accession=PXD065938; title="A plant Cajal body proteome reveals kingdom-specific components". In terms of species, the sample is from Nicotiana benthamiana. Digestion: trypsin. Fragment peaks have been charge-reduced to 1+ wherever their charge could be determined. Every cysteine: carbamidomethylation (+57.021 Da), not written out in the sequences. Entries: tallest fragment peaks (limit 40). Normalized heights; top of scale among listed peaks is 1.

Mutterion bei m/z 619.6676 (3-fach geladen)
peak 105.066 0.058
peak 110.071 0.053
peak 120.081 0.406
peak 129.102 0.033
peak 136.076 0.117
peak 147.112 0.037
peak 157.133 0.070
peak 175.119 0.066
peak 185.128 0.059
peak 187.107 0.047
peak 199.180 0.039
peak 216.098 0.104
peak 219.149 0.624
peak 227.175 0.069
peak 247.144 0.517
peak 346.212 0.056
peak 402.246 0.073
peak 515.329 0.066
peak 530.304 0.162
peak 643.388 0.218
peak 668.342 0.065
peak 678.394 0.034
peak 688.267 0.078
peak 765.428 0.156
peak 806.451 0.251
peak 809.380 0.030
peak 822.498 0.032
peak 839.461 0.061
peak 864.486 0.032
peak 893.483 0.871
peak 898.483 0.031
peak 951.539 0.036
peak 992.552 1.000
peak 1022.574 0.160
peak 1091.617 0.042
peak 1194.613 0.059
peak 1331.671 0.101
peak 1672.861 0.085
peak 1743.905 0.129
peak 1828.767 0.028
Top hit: IADLLHNTDVSYLNLR - confident, 99%
Mods: none
Chemical formula: C82H133N23O26
Calculated mass: 1855.9792 Da
Explained intensity: 18%
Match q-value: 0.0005
From protein: Sister chromatid cohesion protein (LOC107798080, A0A1S4AIK0)
Protein positions: 67-82
Measured neutral mass: 1855.981 Da
Residues whose order the peaks leave open: D3-L5, N7-D9, N14-L15
Peak labels:
110.071	imm H
136.076	imm Y
157.133	a2
175.119	y1
185.128	b2
402.246	y3
515.329	y4
678.394	y5
765.428	y6
864.486	y7
1194.613	y10
1331.671	y11
1672.861	y14
1743.905	y15